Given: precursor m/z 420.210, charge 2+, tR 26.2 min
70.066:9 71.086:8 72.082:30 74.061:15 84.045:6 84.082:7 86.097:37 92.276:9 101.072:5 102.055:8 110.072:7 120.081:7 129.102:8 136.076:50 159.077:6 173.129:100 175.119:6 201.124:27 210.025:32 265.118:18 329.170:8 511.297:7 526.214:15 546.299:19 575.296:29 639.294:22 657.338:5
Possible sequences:
#1 TVIM[Oxidation]M[Oxidation]GR - high
Monoisotopic mass: 838.4041 Da; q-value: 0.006; Observed mass: 838.405 Da; Residues the ladder does not order: T1-V2, M4-G6
Peak assignments: 72.082 -> imm V, 74.061 -> a1, 86.097 -> imm L/I, 173.129 -> a2, 175.119 -> y1, 201.124 -> b2, 526.214 -> y4, 575.296 -> y5-CH4SO, 639.294 -> y5

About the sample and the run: Conditions of this sample: organism: Thalassiosira pseudonana; strain: CCMP1335; material: whole cells; treatment: zinc added (no cobalt); time: log phase; medium: EDTA-buffered trace metal seawater medium. Peptides were produced with trypsin as the protease. Acquisition was done on Q Exactive.